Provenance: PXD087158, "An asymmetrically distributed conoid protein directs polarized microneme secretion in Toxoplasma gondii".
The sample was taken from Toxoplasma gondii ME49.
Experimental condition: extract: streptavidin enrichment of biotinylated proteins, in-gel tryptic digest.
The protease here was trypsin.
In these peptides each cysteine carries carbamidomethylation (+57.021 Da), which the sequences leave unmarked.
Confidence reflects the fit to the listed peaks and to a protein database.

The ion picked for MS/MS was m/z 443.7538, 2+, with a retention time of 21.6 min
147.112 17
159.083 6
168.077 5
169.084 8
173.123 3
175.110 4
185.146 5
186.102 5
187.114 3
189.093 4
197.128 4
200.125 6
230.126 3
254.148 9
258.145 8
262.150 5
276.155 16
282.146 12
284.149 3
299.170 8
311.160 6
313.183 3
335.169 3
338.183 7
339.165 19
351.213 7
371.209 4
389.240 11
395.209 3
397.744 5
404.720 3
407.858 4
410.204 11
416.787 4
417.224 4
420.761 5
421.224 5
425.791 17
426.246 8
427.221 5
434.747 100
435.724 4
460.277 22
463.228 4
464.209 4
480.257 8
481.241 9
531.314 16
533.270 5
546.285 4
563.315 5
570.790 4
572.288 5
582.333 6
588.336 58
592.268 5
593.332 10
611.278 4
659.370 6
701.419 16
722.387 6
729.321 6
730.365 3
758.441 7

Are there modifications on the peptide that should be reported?
No, none.

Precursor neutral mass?
That works out to 885.493 Da: (m/z − 1.00728) × 2.

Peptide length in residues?
9 amino acid residues.

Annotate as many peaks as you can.
y1+ +K	147.11
y2+ +E	276.16
y3+ +L	389.24
y4+ +A	460.28
y5+ +A	531.31
y6+ +G	588.34
y7+ +L	701.42
y7++	351.21
y8+ +G	758.44
b3+ +QGL	299.17
y2-H2O+	258.15
y8-NH3++	371.21
b2-H2O+	168.08
b3-NH3+	282.15
b4-H2O+	338.18
b4-NH3+	339.17
b5-NH3+	410.20
b6-H2O+	480.26
b6-NH3+	481.24
b8-H2O+	722.39
p-H2O++	434.75

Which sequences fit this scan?
QGLGAALEK - very strong

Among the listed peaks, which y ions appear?
y1, y2, y3, y4, y5, y6, y7 and y8.

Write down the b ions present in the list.
b3.